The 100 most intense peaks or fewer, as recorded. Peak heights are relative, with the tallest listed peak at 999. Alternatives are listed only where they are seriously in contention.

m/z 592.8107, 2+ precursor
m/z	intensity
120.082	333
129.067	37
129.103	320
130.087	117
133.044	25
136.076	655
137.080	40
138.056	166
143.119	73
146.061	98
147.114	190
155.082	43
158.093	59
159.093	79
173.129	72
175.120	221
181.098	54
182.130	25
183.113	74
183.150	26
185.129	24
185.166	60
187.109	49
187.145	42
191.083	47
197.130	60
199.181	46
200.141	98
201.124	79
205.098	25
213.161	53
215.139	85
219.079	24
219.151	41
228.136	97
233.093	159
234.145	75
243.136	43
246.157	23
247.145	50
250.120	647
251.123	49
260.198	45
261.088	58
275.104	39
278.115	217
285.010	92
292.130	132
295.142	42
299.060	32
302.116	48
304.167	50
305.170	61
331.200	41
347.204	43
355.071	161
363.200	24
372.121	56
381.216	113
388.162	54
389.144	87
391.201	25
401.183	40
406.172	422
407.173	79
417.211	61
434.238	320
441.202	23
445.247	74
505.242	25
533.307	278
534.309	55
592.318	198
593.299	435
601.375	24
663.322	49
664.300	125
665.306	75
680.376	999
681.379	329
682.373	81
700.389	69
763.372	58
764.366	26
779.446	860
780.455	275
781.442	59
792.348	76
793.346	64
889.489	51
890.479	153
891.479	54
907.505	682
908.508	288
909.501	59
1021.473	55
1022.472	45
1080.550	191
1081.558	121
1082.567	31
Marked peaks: 175.120: y1, 246.157: y2, 347.204: y3, 434.238: y4, 533.307: y5, 680.376: y6, 779.446: y7, 907.505: y8, 278.115: b2, 406.172: b3, 505.242: b4, 158.093: y1-17, 417.211: y4-17, 889.489: y8-18, 890.479: y8-17, 445.247: y8-18^2, 261.088: b2-17, 388.162: b3-18, 389.144: b3-17, 250.120: a2, 187.109: internal VS, 200.141: internal QV-28, 219.151: internal VF-28, 228.136: internal QV, 247.145: internal VF, 292.130: internal YQ, 391.201: internal YQV, 120.082: imm F, 136.076: imm Y, 137.080: imm Y+i, 251.123: a2+i, 407.173: b3+i, 534.309: y5+i, 681.379: y6+i, 780.455: y7+i, 891.479: y8-17+i, 908.508: y8+i
Best hit: NYQVFVSTAR (near certain)
Mods: none
Precursor mass error: +7.0 ppm
Intensity explained: 62%
Bonds covered: 8 of 9
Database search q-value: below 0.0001
Protein: Ubiquitin-conjugating enzyme E2 27 (UBC27, Q9FI61)
Residues: 133-142
Residues the ladder does not order: N1-Y2

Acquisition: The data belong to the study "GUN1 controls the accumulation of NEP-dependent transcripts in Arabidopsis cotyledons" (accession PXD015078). In terms of species, the sample is from Arabidopsis thaliana. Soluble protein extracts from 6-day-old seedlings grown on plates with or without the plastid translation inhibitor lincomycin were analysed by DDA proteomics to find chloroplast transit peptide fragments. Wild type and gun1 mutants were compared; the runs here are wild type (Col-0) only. Conditions of this sample: strain: Col-0; genotype: wild type; material: seedlings (cotyledons); treatment: lincomycin; time: 6 days after sowing; extract: soluble protein fraction. The sample was digested using trypsin. Acquisition was done on Q Exactive.